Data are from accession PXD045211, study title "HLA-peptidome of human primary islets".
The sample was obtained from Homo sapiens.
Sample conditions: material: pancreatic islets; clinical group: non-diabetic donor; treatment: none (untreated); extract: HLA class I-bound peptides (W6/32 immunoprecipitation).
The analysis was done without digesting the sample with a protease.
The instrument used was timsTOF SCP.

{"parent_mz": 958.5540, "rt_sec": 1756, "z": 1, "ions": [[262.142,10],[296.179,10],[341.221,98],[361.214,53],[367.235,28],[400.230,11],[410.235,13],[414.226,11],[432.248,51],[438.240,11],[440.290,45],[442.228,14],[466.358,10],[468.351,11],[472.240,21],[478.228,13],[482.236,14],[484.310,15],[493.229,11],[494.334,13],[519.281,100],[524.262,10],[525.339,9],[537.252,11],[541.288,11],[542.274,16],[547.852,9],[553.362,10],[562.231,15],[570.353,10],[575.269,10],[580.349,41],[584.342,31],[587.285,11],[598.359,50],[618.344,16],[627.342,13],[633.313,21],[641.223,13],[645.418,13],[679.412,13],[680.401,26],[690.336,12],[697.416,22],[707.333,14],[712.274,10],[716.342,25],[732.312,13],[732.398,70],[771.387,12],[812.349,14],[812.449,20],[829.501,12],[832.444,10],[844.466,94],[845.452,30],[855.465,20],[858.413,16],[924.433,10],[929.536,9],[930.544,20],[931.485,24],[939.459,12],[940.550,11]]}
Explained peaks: 262.142 (y2 +DK), 361.214 (y3 +V), 432.248 (y4 +A), 519.281 (y5 +S), 618.344 (y6 +V), 732.398 (y7 +N), 341.221 (b3 +ILN), 440.290 (b4 +V), 598.359 (b6 +SA), 697.416 (b7 +V), 812.449 (b8 +D), 580.349 (b6-H2O), 679.412 (b7-H2O), 680.401 (b7-NH3), 940.550 (precursor-H2O)
ID: ILNVSAVDK
Certainty: 99%
Chemical formula: C42H75N11O14
Explained intensity: 45%
Protein: Heat shock cognate 71 kDa protein (HSPA8, P11142)
Organism: Homo sapiens
Observed mass: 957.547 Da